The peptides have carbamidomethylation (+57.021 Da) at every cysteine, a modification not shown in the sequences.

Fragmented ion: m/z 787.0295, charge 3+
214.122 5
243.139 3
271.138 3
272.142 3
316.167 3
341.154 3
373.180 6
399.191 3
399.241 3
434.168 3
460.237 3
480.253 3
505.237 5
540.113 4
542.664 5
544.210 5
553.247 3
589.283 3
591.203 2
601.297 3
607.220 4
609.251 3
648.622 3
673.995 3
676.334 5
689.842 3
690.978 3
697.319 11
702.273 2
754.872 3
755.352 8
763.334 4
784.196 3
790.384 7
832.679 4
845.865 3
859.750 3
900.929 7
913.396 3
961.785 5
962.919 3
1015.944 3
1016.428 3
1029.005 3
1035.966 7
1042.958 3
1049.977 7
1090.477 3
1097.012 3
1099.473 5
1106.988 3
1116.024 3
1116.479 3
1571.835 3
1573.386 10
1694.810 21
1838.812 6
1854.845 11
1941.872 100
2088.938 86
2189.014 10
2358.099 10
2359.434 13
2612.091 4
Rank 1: GNVFSCSVMHEALHNHYTQK (90%)
Molecular formula: C101H151N31O31S2
Calculated mass: 2358.0634 Da
Backbone bonds with an ion: 7 of 19
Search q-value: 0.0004
Residues whose order the peaks leave open: G1-V3, S7-H14, N15-T18
Labelled peaks: y(6)+ = 790.384, y(14)+ = 1694.810, y(15)+ = 1854.845, y(16)+ = 1941.872, y(17)+ = 2088.938, b(3)+ = 271.138, b(5)+ = 505.237, b(18)++ = 1042.958, b(19)++ = 1106.988, y(16)-NH3++ = 962.919, y(17)-H2O++ = 1035.966, internal-SCSV = 434.168

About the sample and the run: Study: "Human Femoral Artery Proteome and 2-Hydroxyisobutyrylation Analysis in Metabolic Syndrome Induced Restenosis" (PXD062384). The sample material stems from Homo sapiens. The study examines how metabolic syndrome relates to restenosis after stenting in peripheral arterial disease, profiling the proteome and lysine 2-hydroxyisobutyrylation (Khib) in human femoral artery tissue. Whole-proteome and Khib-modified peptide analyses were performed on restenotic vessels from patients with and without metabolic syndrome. Protease: trypsin. Instrument | timsTOF Pro. Charge deconvolution was applied to those fragments whose charge was readable.